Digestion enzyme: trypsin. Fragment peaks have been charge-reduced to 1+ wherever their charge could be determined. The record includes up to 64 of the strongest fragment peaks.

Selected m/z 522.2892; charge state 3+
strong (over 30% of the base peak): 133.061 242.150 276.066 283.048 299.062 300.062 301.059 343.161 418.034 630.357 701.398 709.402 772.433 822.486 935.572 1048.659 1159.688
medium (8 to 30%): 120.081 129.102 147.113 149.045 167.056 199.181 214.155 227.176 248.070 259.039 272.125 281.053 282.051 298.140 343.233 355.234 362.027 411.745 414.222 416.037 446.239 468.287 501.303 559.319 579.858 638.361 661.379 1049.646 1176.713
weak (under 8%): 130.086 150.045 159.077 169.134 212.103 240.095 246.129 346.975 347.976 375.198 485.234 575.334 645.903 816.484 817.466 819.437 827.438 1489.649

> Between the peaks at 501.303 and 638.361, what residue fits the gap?
The step is 137.058; histidine (H) has residue mass 137.059 and matches it.

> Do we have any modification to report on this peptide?
Yes. What should be reported: carbamidomethylation on C2.

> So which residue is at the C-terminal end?
That is lysine (K).

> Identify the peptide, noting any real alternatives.
#1 DC(cam)IQLLLAHSAPVK, secure

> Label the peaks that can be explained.
129.102 (y1-H2O) | 130.086 (y1-NH3) | 147.113 (y1) | 242.150 (y5-H2O++) | 248.070 (a2) | 276.066 (b2) | 343.233 (y3) | 355.234 (IQL internal) | 411.745 (y8++) | 468.287 (y9++) | 501.303 (y5) | 579.858 (y11-H2O++) | 638.361 (y6) | 709.402 (y7) | 822.486 (y8) | 935.572 (y9) | 1048.659 (y10) | 1159.688 (y11-NH3) | 1176.713 (y11)

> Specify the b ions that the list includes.
b2.

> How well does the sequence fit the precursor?
The theoretical value, m/z 522.2887, yields a relative error of +0.9 ppm.